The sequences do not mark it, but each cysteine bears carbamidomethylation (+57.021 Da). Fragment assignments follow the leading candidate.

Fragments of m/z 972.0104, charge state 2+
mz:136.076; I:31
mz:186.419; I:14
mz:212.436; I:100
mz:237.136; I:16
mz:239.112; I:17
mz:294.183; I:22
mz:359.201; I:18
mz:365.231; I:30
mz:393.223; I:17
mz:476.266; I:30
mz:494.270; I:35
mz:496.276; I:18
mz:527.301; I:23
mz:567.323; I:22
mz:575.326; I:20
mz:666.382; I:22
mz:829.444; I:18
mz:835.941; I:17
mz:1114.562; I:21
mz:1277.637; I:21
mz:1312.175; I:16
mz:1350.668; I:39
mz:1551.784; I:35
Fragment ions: y12+ (1350.668), b5+ (494.270), imm. Y (136.076), a4+ (365.231), b5-H2O+ (476.266), y2+ (294.183), y6+ (666.382), y5+ (567.323), b12+ (1277.637), b11+ (1114.562), b6-H2O+ (575.326), y4+ (496.276), y7+ (829.444), b4+ (393.223), internal HT (239.112), internal VH (237.136)
Interpretation: GVVHTVGGYMLYVATTFK
Confidence: 90%
Modified residues: none | Calculated monoisotopic mass: 1942.0023 Da | Error: +2.1 ppm | Explained intensity: 63% | Backbone bonds with an ion: 8 of 17 | Protein match: Acetyl-coenzyme A synthetase, cytoplasmic (ACSS2, Q9NR19) | Species: Homo sapiens | Measured neutral mass: 1942.006 Da | Stretches of unproven order: G1-H4, G7-L11, F17-K18

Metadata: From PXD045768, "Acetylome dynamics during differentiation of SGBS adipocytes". The sample was prepared from Homo sapiens. Experimental condition: strain: SGBS; material: differentiating adipocytes (cells); treatment: adipogenic differentiation; extract: acetyl-lysine immunoaffinity enriched peptides. For digestion, trypsin was used. Analysis was carried out on Q Exactive HF.